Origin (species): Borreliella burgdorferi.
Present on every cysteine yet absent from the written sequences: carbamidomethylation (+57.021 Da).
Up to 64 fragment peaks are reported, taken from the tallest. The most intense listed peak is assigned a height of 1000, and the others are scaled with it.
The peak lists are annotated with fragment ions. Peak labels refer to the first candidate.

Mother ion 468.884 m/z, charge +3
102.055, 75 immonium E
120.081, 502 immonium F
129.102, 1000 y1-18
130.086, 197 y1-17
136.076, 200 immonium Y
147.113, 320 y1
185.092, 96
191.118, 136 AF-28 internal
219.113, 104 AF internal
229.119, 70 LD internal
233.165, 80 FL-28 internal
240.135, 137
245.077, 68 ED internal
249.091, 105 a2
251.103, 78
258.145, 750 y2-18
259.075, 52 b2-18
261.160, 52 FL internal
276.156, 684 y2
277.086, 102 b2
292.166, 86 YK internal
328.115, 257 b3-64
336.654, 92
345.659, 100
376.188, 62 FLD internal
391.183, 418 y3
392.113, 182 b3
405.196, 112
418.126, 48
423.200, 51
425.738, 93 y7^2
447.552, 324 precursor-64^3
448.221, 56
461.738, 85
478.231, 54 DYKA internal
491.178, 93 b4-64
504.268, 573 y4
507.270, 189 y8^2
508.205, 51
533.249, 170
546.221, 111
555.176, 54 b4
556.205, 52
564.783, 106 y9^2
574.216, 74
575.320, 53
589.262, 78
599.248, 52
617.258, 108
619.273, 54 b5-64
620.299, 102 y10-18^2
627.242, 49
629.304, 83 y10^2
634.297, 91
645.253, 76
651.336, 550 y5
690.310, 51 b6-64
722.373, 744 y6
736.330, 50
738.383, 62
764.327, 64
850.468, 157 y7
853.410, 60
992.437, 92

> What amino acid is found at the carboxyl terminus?
The residue is lysine (K).

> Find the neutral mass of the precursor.
Mass (neutral) 1403.630 Da, computed as (m/z − 1.00728) × 3.

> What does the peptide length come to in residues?
11 residues long.

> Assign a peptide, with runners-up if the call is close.
M(+15.99)EDYKAFLDEK
Match probability: 0.99

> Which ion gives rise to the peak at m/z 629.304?
Identity of m/z 629.304: y10^2 - the last 10 residues (EDYKAFLDEK), charge 2+.